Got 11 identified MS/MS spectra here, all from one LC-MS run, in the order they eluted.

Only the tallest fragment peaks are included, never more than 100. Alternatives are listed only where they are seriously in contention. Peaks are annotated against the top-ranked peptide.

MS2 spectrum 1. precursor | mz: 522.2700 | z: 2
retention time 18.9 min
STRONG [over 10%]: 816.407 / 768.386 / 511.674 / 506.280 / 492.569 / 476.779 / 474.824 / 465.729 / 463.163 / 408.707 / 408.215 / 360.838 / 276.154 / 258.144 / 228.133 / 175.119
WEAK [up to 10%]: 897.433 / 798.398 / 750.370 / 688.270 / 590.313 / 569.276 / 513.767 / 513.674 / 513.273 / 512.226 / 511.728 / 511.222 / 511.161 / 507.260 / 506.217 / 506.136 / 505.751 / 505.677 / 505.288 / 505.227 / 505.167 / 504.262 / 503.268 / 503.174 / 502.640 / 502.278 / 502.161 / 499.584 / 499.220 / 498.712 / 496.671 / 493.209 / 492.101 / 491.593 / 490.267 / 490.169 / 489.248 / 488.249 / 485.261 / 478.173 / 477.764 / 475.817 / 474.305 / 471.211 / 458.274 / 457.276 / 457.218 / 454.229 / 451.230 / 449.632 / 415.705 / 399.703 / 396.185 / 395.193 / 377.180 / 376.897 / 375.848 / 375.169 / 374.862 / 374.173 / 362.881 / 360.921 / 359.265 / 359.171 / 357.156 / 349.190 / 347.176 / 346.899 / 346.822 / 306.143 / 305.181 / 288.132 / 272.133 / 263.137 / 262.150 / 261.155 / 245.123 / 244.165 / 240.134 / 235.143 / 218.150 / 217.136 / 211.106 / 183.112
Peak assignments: 276.154 y2 +EK, 590.313 y5 +GKE, 816.407 y7 +PQ[+0.9840], 408.707 y7 2+, 465.729 y8 2+ +N, 228.133 b2 +IN, 454.229 b4 +PQ[+0.9840], 768.386 b7 +GKE, 897.433 b8 +E, 258.144 y2-H2O, 798.398 y7-H2O, 399.703 y7-H2O 2+, 457.218 y8-NH3 2+, 211.106 b2-NH3, 750.370 b7-H2O
Candidate sequences: {"INPQ[+0.9840]GKEEK": 0.95}
PTMs: deamidation on Q4
Bonds covered: 5 of 8
Precursor neutral mass: 1042.525 Da
Order not shown by the fragments: P3-Q4, G5-E7

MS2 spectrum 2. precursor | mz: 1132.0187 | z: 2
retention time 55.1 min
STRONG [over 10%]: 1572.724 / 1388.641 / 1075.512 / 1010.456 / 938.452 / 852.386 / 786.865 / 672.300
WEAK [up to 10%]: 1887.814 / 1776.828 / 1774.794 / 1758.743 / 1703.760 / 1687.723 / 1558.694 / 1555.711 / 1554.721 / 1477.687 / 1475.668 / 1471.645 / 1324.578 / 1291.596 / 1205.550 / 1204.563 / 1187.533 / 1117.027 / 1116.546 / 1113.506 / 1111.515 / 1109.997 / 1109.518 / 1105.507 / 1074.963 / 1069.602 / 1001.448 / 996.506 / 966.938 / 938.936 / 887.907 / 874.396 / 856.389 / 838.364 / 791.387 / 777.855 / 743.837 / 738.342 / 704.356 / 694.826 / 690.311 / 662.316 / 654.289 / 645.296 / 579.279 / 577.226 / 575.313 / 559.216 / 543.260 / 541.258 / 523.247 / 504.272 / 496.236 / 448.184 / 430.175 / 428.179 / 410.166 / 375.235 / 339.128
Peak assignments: 375.235 y3 +TVR, 504.272 y4 +E, 575.313 y5 +A, 704.356 y6 +E, 791.387 y7 +S, 938.452 y8 +F, 1075.512 y9 +H, 1204.563 y10 +Q[+0.9840], 1291.596 y11 +S, 1388.641 y12 +P, 694.826 y12 2+, 1475.668 y13 +S, 738.342 y13 2+, 1572.724 y14 +P, 786.865 y14 2+, 1703.760 y15 +M, 852.386 y15 2+, 1774.794 y16 +A, 887.907 y16 2+, 966.938 y18 2+ +GT, 1010.456 y19 2+ +S, 1074.963 y20 2+ +E, 690.311 b7, 874.396 b9 +PS, 1187.533 b12 +PSQ[+0.9840], 1324.578 b13 +H, 1471.645 b14 +F, 1558.694 b15 +S, 1687.723 b16 +E, 1758.743 b17 +A, 1887.814 b18 +E, 1554.721 y14-H2O, 1555.711 y14-NH3, 777.855 y14-H2O 2+, 1001.448 y19-H2O 2+, 541.258 b6-H2O, 672.300 b7-H2O, 856.389 b9-H2O, 654.289 b13-NH3 2+, 662.316 a7
Candidate sequences: {"IESGTAMPSPSQ[+0.9840]HFSEAETVR isolated at M+1": 0.90}
PTMs: deamidation on Q12
Bonds covered: 17 of 20
Precursor neutral mass: 2262.023 Da (M+1 peak)
Order not shown by the fragments: G4-T5, T19-R21

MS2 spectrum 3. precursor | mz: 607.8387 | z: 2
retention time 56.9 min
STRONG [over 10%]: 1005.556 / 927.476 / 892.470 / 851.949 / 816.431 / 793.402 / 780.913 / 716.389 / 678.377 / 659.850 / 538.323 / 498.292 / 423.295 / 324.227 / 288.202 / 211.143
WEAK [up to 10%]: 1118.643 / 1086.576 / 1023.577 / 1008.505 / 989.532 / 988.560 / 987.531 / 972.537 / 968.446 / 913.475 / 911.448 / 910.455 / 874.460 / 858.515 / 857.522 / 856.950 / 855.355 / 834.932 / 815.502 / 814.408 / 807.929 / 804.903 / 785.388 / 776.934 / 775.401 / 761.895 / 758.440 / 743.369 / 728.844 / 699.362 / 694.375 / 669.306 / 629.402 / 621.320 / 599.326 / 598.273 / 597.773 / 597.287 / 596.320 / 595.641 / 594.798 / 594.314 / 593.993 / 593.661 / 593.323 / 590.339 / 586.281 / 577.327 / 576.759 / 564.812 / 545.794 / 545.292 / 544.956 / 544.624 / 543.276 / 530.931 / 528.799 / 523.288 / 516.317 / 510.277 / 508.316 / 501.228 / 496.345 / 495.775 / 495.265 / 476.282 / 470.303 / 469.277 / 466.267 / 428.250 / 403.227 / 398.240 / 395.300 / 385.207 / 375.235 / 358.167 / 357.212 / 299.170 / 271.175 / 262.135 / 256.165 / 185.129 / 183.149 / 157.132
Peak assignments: 288.202 y2 +IR, 403.227 y3 +D, 516.317 y4 +I, 629.402 y5 +I, 758.440 y6 +Q[+0.9840], 857.522 y7 +V, 972.537 y8 +N[+0.9840], 1086.576 y9 +N, 358.167 b3 +KNN[+0.9840], 586.281 b5 +VQ[+0.9840], 699.362 b6 +I, 927.476 b8 +ID, 271.175 y2-NH3, 910.455 b8-NH3, 599.326 precursor-NH3 2+
Candidate sequences: {"KNN[+0.9840]VQ[+0.9840]IIDIR": 0.85, "KN[+0.9840]NVQ[+0.9840]IIDIR": 0.10}
PTMs: deamidation on N3 and deamidation on Q5
Bonds covered: 8 of 9
Precursor neutral mass: 1213.663 Da
Order not shown by the fragments: I9-R10

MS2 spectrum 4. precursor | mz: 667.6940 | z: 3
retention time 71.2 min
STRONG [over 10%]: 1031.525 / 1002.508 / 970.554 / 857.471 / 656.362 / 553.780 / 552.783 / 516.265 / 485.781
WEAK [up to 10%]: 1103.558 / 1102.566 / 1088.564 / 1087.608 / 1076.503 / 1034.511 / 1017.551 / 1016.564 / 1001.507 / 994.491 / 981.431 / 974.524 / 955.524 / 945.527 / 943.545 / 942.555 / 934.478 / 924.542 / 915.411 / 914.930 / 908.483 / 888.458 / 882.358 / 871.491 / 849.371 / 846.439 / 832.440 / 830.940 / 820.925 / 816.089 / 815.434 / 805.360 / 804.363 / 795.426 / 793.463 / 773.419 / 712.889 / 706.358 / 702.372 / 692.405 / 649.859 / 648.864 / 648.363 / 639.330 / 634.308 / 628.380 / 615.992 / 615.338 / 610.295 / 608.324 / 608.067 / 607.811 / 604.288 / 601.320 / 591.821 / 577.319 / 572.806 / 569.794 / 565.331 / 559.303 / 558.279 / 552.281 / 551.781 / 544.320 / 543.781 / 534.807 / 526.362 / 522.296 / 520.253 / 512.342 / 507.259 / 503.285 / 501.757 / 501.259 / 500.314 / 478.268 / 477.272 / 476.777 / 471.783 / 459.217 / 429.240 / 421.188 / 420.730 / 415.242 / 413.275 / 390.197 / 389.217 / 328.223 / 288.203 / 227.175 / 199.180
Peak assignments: 577.319 y5, 706.358 y6 +E, 934.478 y8 +N[+0.9840]L, 1031.525 y9 +P, 516.265 y9 2+, 572.806 y10 2+ +I, 857.471 b8, 429.240 b8 2+, 970.554 b9 +I, 485.781 b9 2+, 591.821 b11 2+ +PN[+0.9840], 648.363 b12 2+ +L, 712.889 b13 2+ +E, 820.925 b15 2+ +SE, 559.303 y5-H2O, 507.259 y9-H2O 2+, 420.730 b8-NH3 2+, 476.777 b9-H2O 2+, 477.272 b9-NH3 2+, 942.555 a9, 199.180 internal II-CO, 227.175 internal II, 413.275 internal VSII, 459.217 internal SENK, 648.864 b12 2+ 13C
Candidate sequences: {"VSENKVSIIPN[+0.9840]LESETLK": 0.90}
PTMs: deamidation on N11
Bonds covered: 7 of 17
Precursor neutral mass: 2000.060 Da
Order not shown by the fragments: V1-I8, S14-E15, T16-K18

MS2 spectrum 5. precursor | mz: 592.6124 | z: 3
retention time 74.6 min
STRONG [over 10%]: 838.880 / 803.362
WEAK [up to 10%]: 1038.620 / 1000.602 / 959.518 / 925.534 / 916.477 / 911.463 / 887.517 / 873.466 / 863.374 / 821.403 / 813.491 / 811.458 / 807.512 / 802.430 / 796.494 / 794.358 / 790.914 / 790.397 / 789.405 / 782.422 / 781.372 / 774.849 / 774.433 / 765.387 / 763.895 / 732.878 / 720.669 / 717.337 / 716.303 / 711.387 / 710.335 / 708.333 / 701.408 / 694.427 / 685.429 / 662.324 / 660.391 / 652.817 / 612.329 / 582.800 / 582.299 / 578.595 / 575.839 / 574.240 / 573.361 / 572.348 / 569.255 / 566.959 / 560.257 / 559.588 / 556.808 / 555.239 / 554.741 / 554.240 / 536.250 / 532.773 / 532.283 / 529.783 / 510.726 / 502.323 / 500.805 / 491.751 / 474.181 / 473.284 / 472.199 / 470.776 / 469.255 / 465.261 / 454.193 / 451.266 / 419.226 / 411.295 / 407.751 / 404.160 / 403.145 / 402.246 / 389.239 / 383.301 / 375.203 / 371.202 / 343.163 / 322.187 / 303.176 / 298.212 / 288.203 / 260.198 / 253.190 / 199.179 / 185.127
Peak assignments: 288.203 y2 +IR, 451.266 y3 +Y, 701.408 y5 +IH, 407.751 y6 2+ +I, 465.261 y7 2+ +D, 529.783 y8 2+ +E, 652.817 y10 2+ +MD, 717.337 y11 2+ +Q[+0.9840], 774.849 y12 2+ +D, 803.362 y13 2+ +G, 838.880 y14 2+ +A, 559.588 y14 3+, 343.163 b4, 472.199 b5 +Q[+0.9840], 708.333 y11-H2O 2+, 794.358 y13-H2O 2+, 454.193 b5-H2O
Candidate sequences: {"VAGDQ[+0.9840]MDEDIIHYIR": 0.99}
PTMs: deamidation on Q5
Bonds covered: 11 of 14
Precursor neutral mass: 1774.815 Da
Order not shown by the fragments: M6-D7, I11-H12, I14-R15

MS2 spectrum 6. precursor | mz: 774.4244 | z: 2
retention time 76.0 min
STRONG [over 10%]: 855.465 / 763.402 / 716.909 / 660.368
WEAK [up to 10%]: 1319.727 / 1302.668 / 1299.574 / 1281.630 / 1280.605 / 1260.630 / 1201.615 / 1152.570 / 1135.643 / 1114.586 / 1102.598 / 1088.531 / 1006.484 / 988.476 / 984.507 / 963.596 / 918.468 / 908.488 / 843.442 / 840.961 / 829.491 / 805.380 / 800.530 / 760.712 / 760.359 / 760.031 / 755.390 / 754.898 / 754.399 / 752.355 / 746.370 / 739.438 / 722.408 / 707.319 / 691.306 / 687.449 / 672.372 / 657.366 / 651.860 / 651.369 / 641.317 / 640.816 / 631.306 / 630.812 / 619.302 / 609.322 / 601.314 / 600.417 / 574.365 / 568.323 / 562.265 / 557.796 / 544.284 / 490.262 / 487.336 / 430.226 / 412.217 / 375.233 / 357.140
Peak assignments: 487.336 y4, 574.365 y5 +S, 687.449 y6 +L, 800.530 y7 +I, 963.596 y8 +Y, 1135.643 y10 +GD, 568.323 y10 2+, 1319.727 y12 +PS, 660.368 y12 2+, 716.909 y13 2+ +I, 651.860 y12-NH3 2+, 357.140 internal PSGD
Candidate sequences: {"N[+0.9840]IPSGDYILSAIKR": 0.85, "NIPSGDYILSAIKR isolated at M+1": 0.15}
PTMs: deamidation on N1
Bonds covered: 8 of 13
Precursor neutral mass: 1546.834 Da
Order not shown by the fragments: P3-S4, G5-D6, A11-R14

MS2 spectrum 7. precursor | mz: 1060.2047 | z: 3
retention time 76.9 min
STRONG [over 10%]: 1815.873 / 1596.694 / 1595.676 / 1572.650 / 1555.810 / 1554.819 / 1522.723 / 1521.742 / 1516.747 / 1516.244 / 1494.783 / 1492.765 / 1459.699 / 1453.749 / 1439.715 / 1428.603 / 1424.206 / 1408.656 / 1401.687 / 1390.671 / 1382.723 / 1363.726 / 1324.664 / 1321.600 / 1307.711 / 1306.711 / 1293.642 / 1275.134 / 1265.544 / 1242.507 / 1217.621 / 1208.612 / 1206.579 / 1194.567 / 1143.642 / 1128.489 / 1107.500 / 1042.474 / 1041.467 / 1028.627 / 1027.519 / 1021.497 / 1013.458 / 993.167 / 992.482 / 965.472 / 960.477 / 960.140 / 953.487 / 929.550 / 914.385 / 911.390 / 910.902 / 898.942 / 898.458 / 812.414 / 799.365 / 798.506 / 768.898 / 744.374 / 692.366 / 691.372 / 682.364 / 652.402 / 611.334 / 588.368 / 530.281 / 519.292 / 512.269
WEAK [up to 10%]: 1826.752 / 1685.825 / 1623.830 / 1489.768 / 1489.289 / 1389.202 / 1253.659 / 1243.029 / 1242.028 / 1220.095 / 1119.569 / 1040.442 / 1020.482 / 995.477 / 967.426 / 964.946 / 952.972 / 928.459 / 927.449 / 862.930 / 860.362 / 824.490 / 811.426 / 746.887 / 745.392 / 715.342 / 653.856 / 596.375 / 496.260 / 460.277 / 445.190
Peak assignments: 460.277 y4, 588.368 y5 +K, 798.506 y7 +PI, 929.550 y8 +M, 1028.627 y9 +V, 1143.642 y10 +D, 1306.711 y11 +Y, 653.856 y11 2+, 1363.726 y12 +G, 682.364 y12 2+, 1492.765 y13 +E, 746.887 y13 2+, 1623.830 y14 +M, 812.414 y14 2+, 862.930 y15 2+ +T, 898.458 y16 2+ +A, 1119.569 y20 2+, 1217.621 y22 2+ +PV, 1275.134 y23 2+ +D, 1324.664 y24 2+ +V, 1389.202 y25 2+ +E, 1439.715 y26 2+ +T, 960.140 y26 3+, 993.167 y27 3+ +V, 530.281 b5, 744.374 b7 +VD, 1253.659 b12, 1382.723 b13 +E, 1453.749 b14 +A, 1554.819 b15 +T, 1685.825 b16 +M, 1424.206 b26 2+, 1459.699 b27 2+ +A, 1516.244 b28 2+ +L, 1208.612 y22-H2O 2+, 512.269 b5-H2O, 611.334 b6-H2O, 768.898 b15-H2O 2+, 898.942 b17-H2O 2+, 927.449 b18-H2O 2+, 445.190 internal TEVD, 652.402 internal PIKEAL, 960.477 y26 3+ 13C, 1307.711 y11 13C, 1516.747 b28 2+ 13C, 1555.810 b15 13C
Candidate sequences: {"VTVTEVDPVKANEATMEGYDVMPIKEALK isolated at M+1": 0.99}
PTMs: none
Bonds covered: 23 of 28
Precursor neutral mass: 3177.592 Da (M+1 peak)
Order not shown by the fragments: V1-T2, P8-V9, K10-N12, P23-I24

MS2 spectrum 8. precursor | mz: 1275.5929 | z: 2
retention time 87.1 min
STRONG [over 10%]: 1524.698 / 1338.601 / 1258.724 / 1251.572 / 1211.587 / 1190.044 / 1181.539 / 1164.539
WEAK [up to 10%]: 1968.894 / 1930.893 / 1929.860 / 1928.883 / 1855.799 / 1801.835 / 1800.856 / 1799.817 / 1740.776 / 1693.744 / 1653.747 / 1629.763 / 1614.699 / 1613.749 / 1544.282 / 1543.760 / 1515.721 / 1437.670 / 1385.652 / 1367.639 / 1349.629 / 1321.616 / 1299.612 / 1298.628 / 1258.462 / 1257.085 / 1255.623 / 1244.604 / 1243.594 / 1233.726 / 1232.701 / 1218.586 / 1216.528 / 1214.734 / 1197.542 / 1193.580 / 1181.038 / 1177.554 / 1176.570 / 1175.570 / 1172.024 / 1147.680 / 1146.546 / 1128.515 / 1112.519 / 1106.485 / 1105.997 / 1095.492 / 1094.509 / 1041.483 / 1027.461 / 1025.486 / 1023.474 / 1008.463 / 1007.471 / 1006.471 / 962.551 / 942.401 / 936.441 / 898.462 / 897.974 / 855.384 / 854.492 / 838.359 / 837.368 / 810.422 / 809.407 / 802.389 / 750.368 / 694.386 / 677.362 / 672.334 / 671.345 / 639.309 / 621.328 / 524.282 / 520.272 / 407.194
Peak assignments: 407.194 y3 +MEK, 520.272 y4 +L, 621.328 y5 +T, 750.368 y6 +E, 936.441 y7 +W, 1164.539 y9 +PM, 1251.572 y10 +S, 1338.601 y11 +S, 1437.670 y12 +V, 1524.698 y13 +S, 1653.747 y14 +E, 1740.776 y15 +S, 1855.799 y16 +D, 1968.894 y17 +L, 1105.997 y19 2+ +QN, 1190.044 y21 2+ +PA, 694.386 b7, 809.407 b8 +D, 1025.486 b10 +SE, 1112.519 b11 +S, 1211.587 b12 +V, 1298.628 b13 +S, 1385.652 b14 +S, 1613.749 b16 +PM, 1799.817 b17 +W, 1181.038 y21-H2O 2+, 1181.539 y21-NH3 2+, 677.362 b7-NH3, 1007.471 b10-H2O, 1008.463 b10-NH3, 1094.509 b11-H2O, 1095.492 b11-NH3, 1193.580 b12-H2O, 1367.639 b14-H2O, 524.282 internal PAQNL, 639.309 internal PAQNLD
Candidate sequences: {"AVPAQNLDSESVSSPMWETLMEK isolated at M+1": 0.99}
PTMs: none
Bonds covered: 16 of 22
Precursor neutral mass: 2549.171 Da (M+1 peak)
Order not shown by the fragments: A1-V2, P3-A4, Q5-N6, P15-M16, M21-K23

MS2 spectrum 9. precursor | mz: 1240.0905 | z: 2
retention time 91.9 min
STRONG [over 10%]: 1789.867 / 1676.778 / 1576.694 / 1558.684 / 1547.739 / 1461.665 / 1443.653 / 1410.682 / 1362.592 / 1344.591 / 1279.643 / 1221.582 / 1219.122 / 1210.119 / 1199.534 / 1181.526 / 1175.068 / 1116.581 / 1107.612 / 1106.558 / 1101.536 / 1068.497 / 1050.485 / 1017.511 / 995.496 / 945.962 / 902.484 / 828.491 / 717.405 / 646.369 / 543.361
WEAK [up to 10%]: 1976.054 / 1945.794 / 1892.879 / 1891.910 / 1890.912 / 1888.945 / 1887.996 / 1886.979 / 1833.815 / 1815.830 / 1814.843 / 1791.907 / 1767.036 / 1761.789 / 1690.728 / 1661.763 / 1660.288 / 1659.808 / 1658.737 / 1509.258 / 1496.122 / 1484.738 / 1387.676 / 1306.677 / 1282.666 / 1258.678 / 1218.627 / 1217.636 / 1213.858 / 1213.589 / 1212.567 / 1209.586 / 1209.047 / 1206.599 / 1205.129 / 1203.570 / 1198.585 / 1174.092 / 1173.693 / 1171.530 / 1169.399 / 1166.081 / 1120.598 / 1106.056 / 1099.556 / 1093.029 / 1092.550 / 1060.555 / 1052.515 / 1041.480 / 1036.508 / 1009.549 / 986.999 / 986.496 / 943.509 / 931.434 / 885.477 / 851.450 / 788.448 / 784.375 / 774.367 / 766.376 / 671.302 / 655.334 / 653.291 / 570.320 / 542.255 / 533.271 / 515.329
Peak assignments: 515.329 y4, 646.369 y5 +M, 717.405 y6 +A, 788.448 y7 +A, 902.484 y8 +N, 1017.511 y9 +D, 1116.581 y10 +V, 1279.643 y11 +Y, 1410.682 y12 +M, 1547.739 y13 +H, 774.367 y13 2+, 1676.778 y14 +E, 1789.867 y15 +L, 1890.912 y16 +T, 945.962 y16 2+, 995.496 y17 2+ +V, 1101.536 y19 2+ +PD, 1175.068 y20 2+ +F, 931.434 b8, 1068.497 b9 +H, 1199.534 b10 +M, 1362.592 b11 +Y, 1461.665 b12 +V, 1576.694 b13 +D, 1690.728 b14 +N, 1099.556 y10-NH3, 986.496 y17-H2O 2+, 1093.029 y19-NH3 2+, 671.302 b6-H2O, 1050.485 b9-H2O, 1181.526 b10-H2O, 1344.591 b11-H2O, 1443.653 b12-H2O, 1558.684 b13-H2O, 986.999 y17-H2O 2+ 13C, 1891.910 y16 13C
Candidate sequences: {"EFPDVTLEHMYVDNAAMQLVR isolated at M+1": 0.99}
PTMs: none
Bonds covered: 16 of 20
Precursor neutral mass: 2478.166 Da (M+1 peak)
Order not shown by the fragments: P3-D4, Q18-R21

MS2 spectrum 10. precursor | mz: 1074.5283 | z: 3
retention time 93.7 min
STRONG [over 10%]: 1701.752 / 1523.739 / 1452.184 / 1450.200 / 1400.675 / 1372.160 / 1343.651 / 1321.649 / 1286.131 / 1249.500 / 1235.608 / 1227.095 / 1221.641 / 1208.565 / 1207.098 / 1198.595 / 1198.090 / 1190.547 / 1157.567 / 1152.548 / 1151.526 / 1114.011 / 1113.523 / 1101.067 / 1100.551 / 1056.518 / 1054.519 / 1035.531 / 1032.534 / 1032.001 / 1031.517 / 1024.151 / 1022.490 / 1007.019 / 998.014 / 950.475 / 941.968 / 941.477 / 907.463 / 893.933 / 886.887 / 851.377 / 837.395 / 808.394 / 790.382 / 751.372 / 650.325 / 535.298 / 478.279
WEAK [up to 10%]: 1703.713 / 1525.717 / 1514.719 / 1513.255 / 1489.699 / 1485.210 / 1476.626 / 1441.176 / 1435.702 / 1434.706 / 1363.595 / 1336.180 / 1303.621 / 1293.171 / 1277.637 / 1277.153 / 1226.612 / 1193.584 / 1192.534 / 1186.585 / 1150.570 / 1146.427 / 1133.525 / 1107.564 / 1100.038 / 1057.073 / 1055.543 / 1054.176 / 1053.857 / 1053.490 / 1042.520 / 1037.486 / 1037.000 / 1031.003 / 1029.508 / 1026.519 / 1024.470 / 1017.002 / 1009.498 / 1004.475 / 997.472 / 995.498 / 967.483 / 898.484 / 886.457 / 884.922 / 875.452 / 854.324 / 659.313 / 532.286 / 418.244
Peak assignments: 478.279 y4, 535.298 y5 +G, 650.325 y6 +D, 751.372 y7 +T, 808.394 y8 +G, 907.463 y9 +V, 1022.490 y10 +D, 1151.526 y11 +E, 1208.565 y12 +G, 1321.649 y13 +L, 837.395 b16 2+, 893.933 b17 2+ +I, 950.475 b18 2+ +L, 1007.019 b19 2+ +L, 1035.531 b20 2+ +G, 1157.567 b22 2+ +ED, 1207.098 b23 2+ +V, 1235.608 b24 2+ +G, 1286.131 b25 2+ +T, 1343.651 b26 2+ +D, 1372.160 b27 2+ +G, 1400.675 b28 2+ +G, 1450.200 b29 2+ +V, 1523.739 b30 2+ +F, 790.382 y8-H2O, 1004.475 y10-H2O, 1133.525 y11-H2O, 1190.547 y12-H2O, 1303.621 y13-H2O, 884.922 b17-H2O 2+, 941.477 b18-H2O 2+, 941.968 b18-NH3 2+, 998.014 b19-H2O 2+, 1026.519 b20-H2O 2+, 1198.090 b23-H2O 2+, 1198.595 b23-NH3 2+, 1226.612 b24-H2O 2+, 1227.095 b24-NH3 2+, 1514.719 b30-H2O 2+
Candidate sequences: {"ALNSGLNNAMEKDDSIILLGEDVGTDGGVFR isolated at M+1": 0.99}
PTMs: none
Bonds covered: 15 of 30
Precursor neutral mass: 3220.563 Da (M+1 peak)
Order not shown by the fragments: A1-I16

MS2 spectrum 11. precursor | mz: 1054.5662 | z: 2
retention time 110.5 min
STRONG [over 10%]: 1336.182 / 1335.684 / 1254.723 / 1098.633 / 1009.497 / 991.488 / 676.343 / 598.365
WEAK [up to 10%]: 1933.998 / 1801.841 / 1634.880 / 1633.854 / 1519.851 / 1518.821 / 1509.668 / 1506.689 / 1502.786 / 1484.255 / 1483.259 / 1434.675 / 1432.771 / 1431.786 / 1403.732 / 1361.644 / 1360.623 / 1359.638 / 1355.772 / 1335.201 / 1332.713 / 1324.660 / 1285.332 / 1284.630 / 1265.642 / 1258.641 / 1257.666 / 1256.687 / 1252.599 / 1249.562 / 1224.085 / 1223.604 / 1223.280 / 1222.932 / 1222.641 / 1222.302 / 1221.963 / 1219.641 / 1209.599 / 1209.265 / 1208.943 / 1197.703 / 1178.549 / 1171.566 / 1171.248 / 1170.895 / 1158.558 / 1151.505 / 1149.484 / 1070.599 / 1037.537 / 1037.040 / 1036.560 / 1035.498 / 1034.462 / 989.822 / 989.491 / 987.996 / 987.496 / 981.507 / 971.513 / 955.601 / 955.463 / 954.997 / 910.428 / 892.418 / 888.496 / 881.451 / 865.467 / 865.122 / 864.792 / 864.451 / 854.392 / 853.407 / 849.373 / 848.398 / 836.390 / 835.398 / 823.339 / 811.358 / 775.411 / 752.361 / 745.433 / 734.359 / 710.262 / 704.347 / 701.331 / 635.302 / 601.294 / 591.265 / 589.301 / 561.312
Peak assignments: 561.312 y5, 676.343 y6 +D, 775.411 y7 +V, 888.496 y8 +L, 1098.633 y10 +PI, 1197.703 y11 +V, 1254.723 y12 +G, 1355.772 y13 +T, 1518.821 y14 +Y, 1633.854 y15 +D, 954.997 y17 2+ +FQ, 589.301 b5, 752.361 b6 +Y, 853.407 b7 +T, 910.428 b8 +G, 1009.497 b9 +V, 1219.641 b11 +PI, 1332.713 b12 +L, 1431.786 b13 +V, 835.398 b7-H2O, 892.418 b8-H2O, 991.488 b9-H2O, 981.507 a9
Candidate sequences: {"VVFQDYTGVPILVDLAAMR isolated at M+1": 0.99}
PTMs: none
Bonds covered: 11 of 18
Precursor neutral mass: 2107.118 Da (M+1 peak)
Order not shown by the fragments: F3-Q4, P10-I11, L15-R19

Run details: The protein sample was treated with trypsin for digestion. Note that the data were acquired on LTQ Orbitrap Velos with CID fragmentation.